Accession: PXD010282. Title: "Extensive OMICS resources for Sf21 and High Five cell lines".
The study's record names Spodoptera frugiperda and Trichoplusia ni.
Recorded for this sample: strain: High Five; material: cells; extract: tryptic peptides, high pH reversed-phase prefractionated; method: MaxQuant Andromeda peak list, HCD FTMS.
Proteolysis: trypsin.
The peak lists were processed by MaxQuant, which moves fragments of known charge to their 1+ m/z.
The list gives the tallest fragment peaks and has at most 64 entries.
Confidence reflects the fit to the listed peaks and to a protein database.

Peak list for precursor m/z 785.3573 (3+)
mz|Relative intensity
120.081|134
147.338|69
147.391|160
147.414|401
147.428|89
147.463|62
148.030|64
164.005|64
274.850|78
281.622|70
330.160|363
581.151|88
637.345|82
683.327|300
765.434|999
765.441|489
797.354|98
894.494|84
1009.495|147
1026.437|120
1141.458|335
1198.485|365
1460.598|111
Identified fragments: 765.434 is y6+ | 894.494 is y7+ | 1009.495 is y8+ | 330.160 is b2+ | 683.327 is b5+ | 1026.437 is b9+ | 1141.458 is b10+ | 1198.485 is b11+ | 1460.598 is b13+ | 120.081 is imm. F
Possible identities:
- [Acetyl]-MRPQQNGGDDGFDEPEVHRK - highly likely, 90%
Modified residues: acetylation on the N-terminus | Chemical formula: C97H148N32O35S | Calculated monoisotopic mass: 2353.0506 Da | Share of listed intensity explained: 62% | Neutral mass: 2353.050 Da | Order not shown by the fragments: M1-R2, P3-Q5, N6-D9, P15-K20